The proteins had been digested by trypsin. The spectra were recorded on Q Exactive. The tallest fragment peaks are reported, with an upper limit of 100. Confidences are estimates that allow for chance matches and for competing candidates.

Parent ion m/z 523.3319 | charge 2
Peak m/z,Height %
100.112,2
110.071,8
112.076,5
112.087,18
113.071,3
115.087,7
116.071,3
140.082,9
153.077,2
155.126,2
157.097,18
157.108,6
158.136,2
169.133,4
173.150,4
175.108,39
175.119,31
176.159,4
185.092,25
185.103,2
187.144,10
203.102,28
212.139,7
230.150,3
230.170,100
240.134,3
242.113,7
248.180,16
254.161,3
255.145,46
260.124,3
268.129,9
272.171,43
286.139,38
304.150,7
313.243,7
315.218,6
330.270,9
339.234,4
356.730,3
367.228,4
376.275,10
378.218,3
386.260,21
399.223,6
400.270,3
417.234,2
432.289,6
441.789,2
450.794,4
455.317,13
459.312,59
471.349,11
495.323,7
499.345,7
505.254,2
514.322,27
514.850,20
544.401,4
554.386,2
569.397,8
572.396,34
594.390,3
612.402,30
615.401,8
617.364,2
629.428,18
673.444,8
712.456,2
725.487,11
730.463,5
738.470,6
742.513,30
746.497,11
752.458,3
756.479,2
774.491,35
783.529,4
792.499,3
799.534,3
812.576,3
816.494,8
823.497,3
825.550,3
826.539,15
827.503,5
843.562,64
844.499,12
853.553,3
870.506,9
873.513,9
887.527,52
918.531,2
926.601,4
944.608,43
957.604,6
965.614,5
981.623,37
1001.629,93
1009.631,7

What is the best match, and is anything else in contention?
TTTIK(tmt)PR
ID confidence: secure, 99%

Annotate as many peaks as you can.
m/z 112.087: immonium R-NH3
m/z 157.108: y1-H2O
m/z 175.108: a2
m/z 175.119: y1
m/z 185.092: b2-H2O
m/z 203.102: b2
m/z 230.170: whole tag
m/z 254.161: y2-H2O
m/z 255.145: y2-NH3
m/z 272.171: y2
m/z 286.139: b3-H2O
m/z 304.150: b3
m/z 399.223: b4-H2O
m/z 417.234: b4
m/z 514.322: parent-H2O 2+
m/z 554.386: internal TIK(tmt)-H2O
m/z 572.396: internal TIK(tmt)
m/z 612.402: y3-NH3
m/z 629.428: y3
m/z 673.444: internal TTIK(tmt)
m/z 725.487: y4-NH3
m/z 742.513: y4
m/z 746.497: a5
m/z 756.479: b5-H2O
m/z 774.491: b5
m/z 825.550: y5-H2O
m/z 826.539: y5-NH3
m/z 843.562: y5
m/z 926.601: y6-H2O
m/z 944.608: y6

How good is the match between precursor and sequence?
A theoretical m/z of 523.3320 puts the error at -0.2 ppm.

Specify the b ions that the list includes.
b2, b3, b4 and b5.

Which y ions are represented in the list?
y1, y2, y3, y4, y5 and y6.

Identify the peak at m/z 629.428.
m/z 629.428 represents y3, namely the last 3 residues (KPR), charge 1+.